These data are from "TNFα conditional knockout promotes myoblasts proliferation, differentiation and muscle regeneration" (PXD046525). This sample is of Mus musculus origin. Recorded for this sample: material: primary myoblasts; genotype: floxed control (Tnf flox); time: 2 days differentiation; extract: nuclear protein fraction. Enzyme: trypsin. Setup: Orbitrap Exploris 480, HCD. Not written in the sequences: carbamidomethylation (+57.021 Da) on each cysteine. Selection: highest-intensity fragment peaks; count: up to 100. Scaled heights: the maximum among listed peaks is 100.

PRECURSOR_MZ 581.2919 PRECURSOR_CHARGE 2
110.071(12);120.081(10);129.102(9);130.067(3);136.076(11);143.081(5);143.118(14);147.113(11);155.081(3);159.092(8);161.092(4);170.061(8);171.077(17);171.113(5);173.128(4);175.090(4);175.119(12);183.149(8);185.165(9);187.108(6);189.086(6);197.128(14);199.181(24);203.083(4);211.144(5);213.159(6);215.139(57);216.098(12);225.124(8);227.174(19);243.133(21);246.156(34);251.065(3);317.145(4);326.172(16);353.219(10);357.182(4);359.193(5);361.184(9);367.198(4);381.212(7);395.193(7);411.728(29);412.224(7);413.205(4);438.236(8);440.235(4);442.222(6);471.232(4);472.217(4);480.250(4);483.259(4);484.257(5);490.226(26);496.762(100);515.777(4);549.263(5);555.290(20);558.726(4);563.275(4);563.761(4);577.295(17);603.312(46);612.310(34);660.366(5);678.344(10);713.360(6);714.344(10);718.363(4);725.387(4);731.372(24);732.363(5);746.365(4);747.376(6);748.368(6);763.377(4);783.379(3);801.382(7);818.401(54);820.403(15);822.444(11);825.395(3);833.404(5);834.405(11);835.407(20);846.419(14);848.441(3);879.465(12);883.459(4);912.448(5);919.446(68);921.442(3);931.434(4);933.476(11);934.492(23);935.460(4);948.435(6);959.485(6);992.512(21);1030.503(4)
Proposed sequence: ELTSQLEDAR
ID confidence: high
Other possibilities: none in contention
Mods: none | Formula: C47H80N14O20 | Mass error: +1.6 ppm | Intensity explained: 35% | Backbone bonds with an ion: 8 of 9 | From protein: Golgb1 protein (Golgb1, B2RWW2) | Protein positions: 2276-2285 | Taxon: Mus musculus | Measured neutral mass: 1160.569 Da
Annotated peaks:
175.12,y(1)
215.14,a(2)
225.12,b(2)-H2O
243.13,b(2)
246.16,y(2)
317.15,int. TSQ
326.17,b(3)-H2O
357.18,y(6)-H2O++
361.18,y(3)
413.21,b(4)-H2O
472.22,y(4)-H2O
490.23,y(4)
603.31,y(5)
713.36,y(6)-H2O
714.34,y(6)-NH3
731.37,y(6)
783.38,b(7)-H2O
801.38,y(7)-NH3
818.40,y(7)
919.45,y(8)